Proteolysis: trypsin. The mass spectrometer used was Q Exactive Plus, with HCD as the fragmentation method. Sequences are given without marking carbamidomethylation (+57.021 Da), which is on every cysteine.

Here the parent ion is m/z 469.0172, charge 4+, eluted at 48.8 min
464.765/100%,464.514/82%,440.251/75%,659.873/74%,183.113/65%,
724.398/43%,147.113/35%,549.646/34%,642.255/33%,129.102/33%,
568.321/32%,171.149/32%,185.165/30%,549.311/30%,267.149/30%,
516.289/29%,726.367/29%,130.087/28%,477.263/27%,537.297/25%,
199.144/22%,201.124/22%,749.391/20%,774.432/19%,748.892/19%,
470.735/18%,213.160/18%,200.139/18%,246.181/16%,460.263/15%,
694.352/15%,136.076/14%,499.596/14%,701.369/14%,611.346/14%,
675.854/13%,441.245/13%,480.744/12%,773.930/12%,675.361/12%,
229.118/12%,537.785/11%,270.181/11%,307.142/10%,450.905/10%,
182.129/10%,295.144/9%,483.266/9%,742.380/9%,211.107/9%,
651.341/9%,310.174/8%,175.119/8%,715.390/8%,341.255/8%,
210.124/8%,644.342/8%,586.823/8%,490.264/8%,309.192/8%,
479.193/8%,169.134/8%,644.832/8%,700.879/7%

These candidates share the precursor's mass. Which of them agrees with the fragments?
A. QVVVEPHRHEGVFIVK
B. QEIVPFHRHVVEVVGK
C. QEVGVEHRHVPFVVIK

A fits best. Ion matches (b and y): 11 for A, 1 for B and 1 for C.

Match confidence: almost certain, 99%
Peak assignments:
147.113  y1+
246.181  y2+
464.765  y8++
611.346  y10++
659.873  y11++
440.251  y11+++
724.398  y12++
483.266  y12+++
773.930  y13++
516.289  y13+++
549.311  y14+++
129.102  y1-H2O+
130.087  y1-NH3+
341.255  y3-H2O+
715.390  y12-H2O++
210.124  b2-H2O+
211.107  b2-NH3+
309.192  b3-H2O+
675.361  b12-H2O++
675.854  b12-NH3++
748.892  b13-H2O++
749.391  b13-NH3++
200.139  a2+
464.514  precursor-H2O++++
171.149  int VV-CO
185.165  int IV-CO
199.144  int VV
201.124  int VE-CO
213.160  int IV
229.118  int VE
549.646  y14+++ isotope
774.432  y13++ isotope